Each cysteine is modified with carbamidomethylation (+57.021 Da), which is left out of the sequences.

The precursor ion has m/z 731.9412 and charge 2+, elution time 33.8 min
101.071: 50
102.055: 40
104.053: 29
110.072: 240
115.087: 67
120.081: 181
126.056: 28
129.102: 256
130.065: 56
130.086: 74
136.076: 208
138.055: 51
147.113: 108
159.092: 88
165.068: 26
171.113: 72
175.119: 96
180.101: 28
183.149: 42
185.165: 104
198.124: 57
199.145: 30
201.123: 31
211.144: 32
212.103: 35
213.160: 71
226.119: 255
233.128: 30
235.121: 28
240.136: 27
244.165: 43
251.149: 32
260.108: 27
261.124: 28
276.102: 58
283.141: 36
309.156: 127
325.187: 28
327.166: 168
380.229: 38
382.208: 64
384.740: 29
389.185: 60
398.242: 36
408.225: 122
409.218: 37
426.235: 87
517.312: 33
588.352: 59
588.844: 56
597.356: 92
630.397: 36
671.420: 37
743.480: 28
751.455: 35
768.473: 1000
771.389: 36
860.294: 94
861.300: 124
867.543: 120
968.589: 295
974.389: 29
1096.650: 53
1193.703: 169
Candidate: IGVPQTVPGLIVNR - 0.99
Modified residues: none
Formula: C66H115N19O18
Calculated mass: 1461.8667 Da
Matched intensity: 46%
Cleavages seen: 8 of 13
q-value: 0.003
Source protein: Acetyl-CoA C-acetyltransferase (M513_10372, A0A085NEL3)
Taxon: Trichuris suis
Measured neutral mass: 1461.868 Da
Cleavage: one end was not made by the enzyme
Fragment ions:
175.12 → y1
671.42 → y6
768.47 → y7
384.74 → y7(2+)
867.54 → y8
968.59 → y9
1096.65 → y10
1193.70 → y11
597.36 → y11(2+)
171.11 → b2
751.46 → y7-NH3
588.35 → y11-H2O(2+)
588.84 → y11-NH3(2+)
309.16 → int(PQT-H2O)
325.19 → int(VPQ)
327.17 → int(PQT)
382.21 → int(GVPQ)
426.24 → int(VPQT)
101.07 → imm Q

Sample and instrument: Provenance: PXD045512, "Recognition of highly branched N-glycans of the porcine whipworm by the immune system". Species: Trichuris suis. The study characterises N-glycans of the porcine whipworm Trichuris suis and tests their recognition by lectins, C-reactive protein and infected pig sera using a natural glycan microarray. The deposited LC-MS/MS run is a proteomic identification of a selected SDS-PAGE gel band from worm material. Proteins were cut into peptides with trypsin. Mass spectrometer used: Q Exactive.